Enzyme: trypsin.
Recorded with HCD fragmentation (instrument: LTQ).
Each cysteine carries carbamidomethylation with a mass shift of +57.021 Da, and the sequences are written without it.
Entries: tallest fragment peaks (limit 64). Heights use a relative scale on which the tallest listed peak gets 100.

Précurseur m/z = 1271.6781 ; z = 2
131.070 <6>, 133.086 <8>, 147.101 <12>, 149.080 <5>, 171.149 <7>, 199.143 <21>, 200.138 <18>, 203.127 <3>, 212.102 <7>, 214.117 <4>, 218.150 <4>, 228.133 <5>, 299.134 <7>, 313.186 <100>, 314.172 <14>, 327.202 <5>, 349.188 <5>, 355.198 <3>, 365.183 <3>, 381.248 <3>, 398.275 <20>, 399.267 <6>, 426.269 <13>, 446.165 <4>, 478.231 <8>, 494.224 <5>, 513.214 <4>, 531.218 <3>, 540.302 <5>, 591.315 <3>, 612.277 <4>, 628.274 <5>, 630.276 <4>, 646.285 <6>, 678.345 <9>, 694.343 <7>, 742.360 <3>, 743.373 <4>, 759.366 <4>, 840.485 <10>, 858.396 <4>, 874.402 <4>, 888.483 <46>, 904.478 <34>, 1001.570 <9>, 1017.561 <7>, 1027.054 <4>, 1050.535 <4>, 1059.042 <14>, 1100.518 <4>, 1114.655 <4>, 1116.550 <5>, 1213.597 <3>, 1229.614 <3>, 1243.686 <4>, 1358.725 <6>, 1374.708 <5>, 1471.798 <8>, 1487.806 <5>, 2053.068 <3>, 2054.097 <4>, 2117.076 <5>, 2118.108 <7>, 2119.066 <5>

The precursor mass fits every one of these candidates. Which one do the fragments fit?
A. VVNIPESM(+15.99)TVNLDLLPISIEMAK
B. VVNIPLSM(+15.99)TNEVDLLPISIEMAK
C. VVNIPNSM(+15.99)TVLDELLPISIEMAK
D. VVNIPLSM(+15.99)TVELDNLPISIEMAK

The peptide is VVNIPNSM(+15.99)TVLDELLPISIEMAK (C).

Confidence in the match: secure
Annotation: 313.186 -> b3, 888.483 -> y8, 199.143 -> b2, 398.275 -> a4, 200.138 -> y2-18, 1059.042 -> y19^2, 426.269 -> b4, 1001.570 -> y9, 678.345 -> y6, 1471.798 -> y13, 478.231 -> y4, 212.102 -> int. PN, 299.134 -> int. PNS, 171.149 -> a2, 1358.725 -> y12, 646.285 -> int. PNSM(+15.99)TV, 2117.076 -> y19, 228.133 -> int. NI, 540.302 -> int. PISIE, 327.202 -> int. VNI, 349.188 -> y3, 1050.535 -> y19-17^2, 1243.686 -> y11, 214.117 -> int. VN, 446.165 -> int. PNSM(+15.99), 218.150 -> y2, 1114.655 -> y10, 2053.068 -> y19-64, 591.315 -> y5